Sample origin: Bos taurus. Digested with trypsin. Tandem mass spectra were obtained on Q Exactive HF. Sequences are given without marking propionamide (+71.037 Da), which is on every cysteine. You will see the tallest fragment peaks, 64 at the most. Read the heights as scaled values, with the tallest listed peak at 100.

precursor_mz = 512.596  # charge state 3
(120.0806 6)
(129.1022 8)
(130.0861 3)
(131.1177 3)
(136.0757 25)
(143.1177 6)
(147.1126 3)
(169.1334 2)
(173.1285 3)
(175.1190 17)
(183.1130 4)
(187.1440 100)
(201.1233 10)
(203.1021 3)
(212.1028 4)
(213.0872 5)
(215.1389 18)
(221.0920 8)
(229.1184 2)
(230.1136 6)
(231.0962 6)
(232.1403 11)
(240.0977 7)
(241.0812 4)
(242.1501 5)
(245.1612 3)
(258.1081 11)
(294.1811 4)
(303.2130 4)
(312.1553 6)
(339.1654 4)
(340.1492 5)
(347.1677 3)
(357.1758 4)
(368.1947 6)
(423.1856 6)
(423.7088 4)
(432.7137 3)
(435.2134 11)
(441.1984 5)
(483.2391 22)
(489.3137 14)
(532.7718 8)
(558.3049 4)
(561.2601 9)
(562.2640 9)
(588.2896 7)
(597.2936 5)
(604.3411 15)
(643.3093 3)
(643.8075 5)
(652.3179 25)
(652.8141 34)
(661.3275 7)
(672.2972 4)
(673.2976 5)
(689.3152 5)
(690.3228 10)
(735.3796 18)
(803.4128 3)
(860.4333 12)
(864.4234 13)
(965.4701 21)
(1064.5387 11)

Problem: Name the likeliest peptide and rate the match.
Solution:
1. TLQEVTEMDSVKR	very high, 99%

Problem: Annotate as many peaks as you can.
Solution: a2+ 187.1440, y11-NH3++ 652.8141, y11-H2O++ 652.3179, y8++ 483.2391, y8+ 965.4701, y6+ 735.3796, b2+ 215.1389, y1+ 175.1190, y5+ 604.3411, y4+ 489.3137, y7+ 864.4234, internal QE 258.1081, y9+ 1064.5387, internal VT 201.1233, y9++ 532.7718, y10-H2O++ 588.2896, internal QE-H2O 240.0977, y11++ 661.3275, internal QE-CO 230.1136, internal TE 231.0962, y6++ 368.1947, y10++ 597.2936, internal LQ 242.1501, internal TE-H2O 213.0872, internal VT-H2O 183.1130, internal QEV 357.1758, y2+ 303.2130, internal QEV-H2O 339.1654, y7-H2O++ 423.7088, internal VT-CO 173.1285, internal TE-CO 203.1021, y7++ 432.7137, y4++ 245.1612, internal EV 229.1184

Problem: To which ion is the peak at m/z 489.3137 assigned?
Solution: The peak at m/z 489.3137 belongs to y4+, i.e. the last 4 residues (SVKR), charge 1+.

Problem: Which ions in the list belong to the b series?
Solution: b2.

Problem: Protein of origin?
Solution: Epiplakin 1 (EPPK1, A0A3Q1LMV9), residues 2720 to 2732.

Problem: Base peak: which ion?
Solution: The peak at m/z 187.1440 belongs to a2+, i.e. the first 2 residues (TL), charge 1+, minus CO.